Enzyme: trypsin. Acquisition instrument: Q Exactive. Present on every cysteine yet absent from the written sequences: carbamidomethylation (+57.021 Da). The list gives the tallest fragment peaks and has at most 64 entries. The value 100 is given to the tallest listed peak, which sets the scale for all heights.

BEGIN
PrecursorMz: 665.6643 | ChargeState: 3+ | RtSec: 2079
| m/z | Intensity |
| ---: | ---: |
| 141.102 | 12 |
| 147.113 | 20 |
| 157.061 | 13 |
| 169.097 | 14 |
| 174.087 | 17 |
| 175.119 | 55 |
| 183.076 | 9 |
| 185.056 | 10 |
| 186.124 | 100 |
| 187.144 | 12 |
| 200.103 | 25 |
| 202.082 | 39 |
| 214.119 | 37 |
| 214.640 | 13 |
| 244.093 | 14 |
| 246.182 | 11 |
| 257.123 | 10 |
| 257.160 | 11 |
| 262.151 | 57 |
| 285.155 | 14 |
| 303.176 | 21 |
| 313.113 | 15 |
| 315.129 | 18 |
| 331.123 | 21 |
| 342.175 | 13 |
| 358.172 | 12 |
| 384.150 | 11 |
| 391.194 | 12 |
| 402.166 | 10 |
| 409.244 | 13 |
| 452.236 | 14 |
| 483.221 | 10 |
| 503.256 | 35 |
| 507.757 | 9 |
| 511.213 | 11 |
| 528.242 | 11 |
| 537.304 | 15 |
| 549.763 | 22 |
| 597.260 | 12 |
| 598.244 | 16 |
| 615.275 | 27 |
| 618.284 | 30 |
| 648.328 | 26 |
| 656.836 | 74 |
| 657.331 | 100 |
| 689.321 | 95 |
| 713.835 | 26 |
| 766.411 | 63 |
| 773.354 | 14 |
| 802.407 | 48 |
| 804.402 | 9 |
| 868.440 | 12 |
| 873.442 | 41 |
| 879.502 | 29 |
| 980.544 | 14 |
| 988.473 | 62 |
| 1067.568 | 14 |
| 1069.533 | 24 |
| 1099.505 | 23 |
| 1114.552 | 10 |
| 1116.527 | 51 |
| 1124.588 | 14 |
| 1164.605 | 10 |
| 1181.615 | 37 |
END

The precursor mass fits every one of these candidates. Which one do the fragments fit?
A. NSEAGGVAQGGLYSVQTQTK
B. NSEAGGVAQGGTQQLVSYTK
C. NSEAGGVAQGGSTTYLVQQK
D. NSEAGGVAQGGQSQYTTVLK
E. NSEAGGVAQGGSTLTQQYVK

E, i.e. NSEAGGVAQGGSTLTQQYVK. Matched b and y ions by option: 8 for A, 8 for B, 10 for C, 8 for D and 14 for E.

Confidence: confident
Peaks accounted for: 147.113 y1 | 174.087 a2 | 185.056 b2-NH3 | 202.082 b2 | 214.119 int. GGV | 246.182 y2 | 257.123 int. AQG | 285.155 int. AGGV | 313.113 b3-H2O | 315.129 int. EAGG | 331.123 b3 | 358.172 int. TQQ | 384.150 b4-H2O | 402.166 b4 | 409.244 y3 | 537.304 y4 | 597.260 b7-H2O | 598.244 b7-NH3 | 615.275 b7 | 648.328 y5-NH3 | 766.411 y6 | 879.502 y7 | 980.544 y8 | 1067.568 y9 | 1124.588 y10 | 1164.605 y11-NH3 | 1181.615 y11